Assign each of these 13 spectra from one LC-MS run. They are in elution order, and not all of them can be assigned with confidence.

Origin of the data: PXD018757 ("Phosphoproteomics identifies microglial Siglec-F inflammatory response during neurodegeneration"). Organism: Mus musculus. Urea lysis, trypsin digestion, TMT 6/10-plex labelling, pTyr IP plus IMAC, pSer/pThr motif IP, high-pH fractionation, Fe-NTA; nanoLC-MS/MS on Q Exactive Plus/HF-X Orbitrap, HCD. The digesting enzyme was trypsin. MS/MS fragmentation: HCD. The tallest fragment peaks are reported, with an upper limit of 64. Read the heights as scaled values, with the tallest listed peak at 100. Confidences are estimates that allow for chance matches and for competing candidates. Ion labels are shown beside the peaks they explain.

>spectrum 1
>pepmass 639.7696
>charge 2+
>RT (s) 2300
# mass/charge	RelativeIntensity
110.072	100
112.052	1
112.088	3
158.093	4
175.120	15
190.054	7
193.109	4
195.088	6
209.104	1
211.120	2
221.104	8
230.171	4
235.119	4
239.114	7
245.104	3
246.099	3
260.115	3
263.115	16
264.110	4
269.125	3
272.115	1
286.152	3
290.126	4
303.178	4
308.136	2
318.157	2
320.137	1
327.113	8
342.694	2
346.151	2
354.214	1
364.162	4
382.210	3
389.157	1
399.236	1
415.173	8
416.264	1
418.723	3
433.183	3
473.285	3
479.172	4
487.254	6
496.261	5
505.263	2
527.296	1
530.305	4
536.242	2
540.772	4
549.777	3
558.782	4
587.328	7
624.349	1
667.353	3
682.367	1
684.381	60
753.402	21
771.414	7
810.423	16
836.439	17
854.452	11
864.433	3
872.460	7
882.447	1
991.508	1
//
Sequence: not identified

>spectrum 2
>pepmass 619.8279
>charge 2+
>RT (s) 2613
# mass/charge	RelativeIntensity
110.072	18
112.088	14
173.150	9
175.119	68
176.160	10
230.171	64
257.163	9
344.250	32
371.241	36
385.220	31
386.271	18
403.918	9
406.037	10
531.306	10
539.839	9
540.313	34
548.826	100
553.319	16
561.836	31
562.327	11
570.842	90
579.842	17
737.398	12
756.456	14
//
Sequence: unidentified

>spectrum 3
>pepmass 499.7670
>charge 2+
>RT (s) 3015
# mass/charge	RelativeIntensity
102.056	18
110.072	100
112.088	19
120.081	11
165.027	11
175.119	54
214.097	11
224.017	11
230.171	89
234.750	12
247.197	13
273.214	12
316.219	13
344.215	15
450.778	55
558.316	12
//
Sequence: no peptide assigned

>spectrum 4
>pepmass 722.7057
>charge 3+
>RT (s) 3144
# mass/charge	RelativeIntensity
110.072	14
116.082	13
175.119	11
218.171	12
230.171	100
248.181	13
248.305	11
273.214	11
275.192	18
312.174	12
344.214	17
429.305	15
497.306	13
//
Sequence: unidentified

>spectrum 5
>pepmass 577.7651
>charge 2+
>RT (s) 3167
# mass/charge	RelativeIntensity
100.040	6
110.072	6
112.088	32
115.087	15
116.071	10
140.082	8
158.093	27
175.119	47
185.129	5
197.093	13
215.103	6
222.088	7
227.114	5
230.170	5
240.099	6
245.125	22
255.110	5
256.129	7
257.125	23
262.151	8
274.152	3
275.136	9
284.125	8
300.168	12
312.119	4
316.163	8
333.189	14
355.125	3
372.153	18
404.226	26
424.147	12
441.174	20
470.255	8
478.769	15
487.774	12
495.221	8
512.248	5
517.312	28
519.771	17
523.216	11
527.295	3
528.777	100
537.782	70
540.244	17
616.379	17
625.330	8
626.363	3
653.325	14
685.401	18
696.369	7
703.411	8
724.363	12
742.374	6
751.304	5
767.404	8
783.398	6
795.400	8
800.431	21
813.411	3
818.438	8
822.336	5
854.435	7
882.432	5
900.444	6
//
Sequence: unidentified

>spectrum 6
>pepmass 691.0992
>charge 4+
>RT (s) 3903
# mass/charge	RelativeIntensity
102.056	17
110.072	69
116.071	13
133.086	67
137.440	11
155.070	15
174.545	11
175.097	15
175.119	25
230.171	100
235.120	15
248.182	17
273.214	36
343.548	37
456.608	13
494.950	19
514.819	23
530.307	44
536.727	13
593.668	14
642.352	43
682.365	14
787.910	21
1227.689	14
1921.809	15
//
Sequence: no reliable match

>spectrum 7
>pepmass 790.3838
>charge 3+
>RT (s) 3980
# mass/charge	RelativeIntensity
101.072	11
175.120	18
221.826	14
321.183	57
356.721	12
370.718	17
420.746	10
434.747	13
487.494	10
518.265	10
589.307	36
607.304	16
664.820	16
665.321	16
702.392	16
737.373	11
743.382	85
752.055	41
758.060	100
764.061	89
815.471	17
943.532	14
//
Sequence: unknown

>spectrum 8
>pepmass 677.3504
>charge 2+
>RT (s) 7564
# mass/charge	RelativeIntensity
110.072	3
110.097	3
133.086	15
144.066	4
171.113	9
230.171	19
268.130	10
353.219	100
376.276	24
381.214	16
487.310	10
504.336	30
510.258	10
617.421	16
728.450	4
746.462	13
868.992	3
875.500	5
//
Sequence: not identified

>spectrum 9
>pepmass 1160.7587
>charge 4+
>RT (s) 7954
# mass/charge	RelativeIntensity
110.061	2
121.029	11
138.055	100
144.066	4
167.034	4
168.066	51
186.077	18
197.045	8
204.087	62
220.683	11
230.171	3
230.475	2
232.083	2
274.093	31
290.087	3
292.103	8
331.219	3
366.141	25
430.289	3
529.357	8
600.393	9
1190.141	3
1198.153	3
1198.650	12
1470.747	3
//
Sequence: no peptide assigned

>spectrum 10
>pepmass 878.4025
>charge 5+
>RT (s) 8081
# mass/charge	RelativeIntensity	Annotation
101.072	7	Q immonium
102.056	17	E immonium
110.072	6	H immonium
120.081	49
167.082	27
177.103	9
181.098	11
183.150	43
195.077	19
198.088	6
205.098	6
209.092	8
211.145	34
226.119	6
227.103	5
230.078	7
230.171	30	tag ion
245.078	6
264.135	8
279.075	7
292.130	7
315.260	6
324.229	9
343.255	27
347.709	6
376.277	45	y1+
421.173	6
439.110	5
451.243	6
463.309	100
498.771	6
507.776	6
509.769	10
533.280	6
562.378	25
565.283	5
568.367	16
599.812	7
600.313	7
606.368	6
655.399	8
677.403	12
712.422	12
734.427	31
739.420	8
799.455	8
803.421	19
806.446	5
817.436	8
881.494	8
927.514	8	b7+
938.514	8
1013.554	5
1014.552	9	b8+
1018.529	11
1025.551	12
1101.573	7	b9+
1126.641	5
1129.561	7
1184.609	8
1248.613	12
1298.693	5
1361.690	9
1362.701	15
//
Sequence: [TMT6plex]-AIDVMAPSSESSAPSHSMSSRRDTDSDTQDANDSSC[Carbamidomethyl]K[TMT6plex]
Confidence in the match: 60%

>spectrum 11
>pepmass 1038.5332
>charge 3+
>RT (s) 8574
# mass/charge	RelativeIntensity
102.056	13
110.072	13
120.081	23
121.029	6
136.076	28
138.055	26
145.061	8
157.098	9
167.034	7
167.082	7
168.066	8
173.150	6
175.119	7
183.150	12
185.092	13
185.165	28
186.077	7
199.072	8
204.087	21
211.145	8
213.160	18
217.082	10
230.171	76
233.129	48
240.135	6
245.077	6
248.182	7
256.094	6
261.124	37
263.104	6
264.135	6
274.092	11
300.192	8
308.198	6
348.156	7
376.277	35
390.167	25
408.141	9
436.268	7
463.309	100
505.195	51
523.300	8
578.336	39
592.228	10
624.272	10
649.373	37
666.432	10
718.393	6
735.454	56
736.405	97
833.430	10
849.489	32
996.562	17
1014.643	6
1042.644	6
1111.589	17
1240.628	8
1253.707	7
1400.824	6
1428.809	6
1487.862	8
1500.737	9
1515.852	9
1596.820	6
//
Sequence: no reliable match

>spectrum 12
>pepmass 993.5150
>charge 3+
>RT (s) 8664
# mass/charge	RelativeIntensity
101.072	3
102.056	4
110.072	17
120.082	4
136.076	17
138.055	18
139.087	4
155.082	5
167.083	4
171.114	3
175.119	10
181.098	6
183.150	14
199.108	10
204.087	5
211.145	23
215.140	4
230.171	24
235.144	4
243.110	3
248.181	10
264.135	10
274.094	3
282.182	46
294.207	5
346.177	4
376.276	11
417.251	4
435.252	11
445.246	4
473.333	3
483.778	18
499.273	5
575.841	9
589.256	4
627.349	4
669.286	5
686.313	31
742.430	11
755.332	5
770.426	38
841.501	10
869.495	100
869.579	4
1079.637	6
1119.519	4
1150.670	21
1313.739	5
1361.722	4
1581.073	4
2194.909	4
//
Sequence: unknown

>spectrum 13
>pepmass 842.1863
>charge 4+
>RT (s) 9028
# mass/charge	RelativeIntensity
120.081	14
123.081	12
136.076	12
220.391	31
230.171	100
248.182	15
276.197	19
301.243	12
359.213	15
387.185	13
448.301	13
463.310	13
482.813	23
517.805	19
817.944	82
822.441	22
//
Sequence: unassigned